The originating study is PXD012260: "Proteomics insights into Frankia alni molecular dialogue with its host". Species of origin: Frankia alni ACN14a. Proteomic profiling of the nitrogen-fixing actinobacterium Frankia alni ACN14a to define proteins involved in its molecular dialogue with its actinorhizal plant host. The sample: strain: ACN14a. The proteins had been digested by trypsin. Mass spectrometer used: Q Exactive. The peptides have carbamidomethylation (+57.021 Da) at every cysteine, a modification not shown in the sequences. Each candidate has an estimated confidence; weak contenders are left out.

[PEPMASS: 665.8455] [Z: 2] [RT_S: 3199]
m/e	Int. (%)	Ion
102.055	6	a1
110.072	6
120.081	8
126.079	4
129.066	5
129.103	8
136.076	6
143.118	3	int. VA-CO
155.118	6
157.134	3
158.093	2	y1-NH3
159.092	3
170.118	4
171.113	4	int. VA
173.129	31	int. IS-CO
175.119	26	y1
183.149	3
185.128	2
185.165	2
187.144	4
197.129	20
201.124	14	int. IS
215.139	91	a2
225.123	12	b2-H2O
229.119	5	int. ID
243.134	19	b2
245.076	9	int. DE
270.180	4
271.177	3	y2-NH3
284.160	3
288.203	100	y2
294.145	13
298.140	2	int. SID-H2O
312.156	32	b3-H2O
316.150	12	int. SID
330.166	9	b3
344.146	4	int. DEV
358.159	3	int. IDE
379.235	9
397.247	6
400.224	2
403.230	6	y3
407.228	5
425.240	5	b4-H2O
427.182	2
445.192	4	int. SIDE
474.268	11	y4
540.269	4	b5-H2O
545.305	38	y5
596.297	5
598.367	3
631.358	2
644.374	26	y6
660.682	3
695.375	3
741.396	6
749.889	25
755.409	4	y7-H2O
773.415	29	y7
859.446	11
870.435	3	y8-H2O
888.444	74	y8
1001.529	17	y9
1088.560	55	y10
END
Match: EISIDEVAADIR
Assignment confidence: high
Modified residues: none | Calculated monoisotopic mass: 1329.6776 Da | Error: -0.9 ppm | Explained intensity: 78% | Backbone bonds with an ion: 10 of 11 | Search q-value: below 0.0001 | Protein match: Uncharacterized protein (FRAAL1304, Q0RR57) | Residues: 124-135 | Species: Frankia alni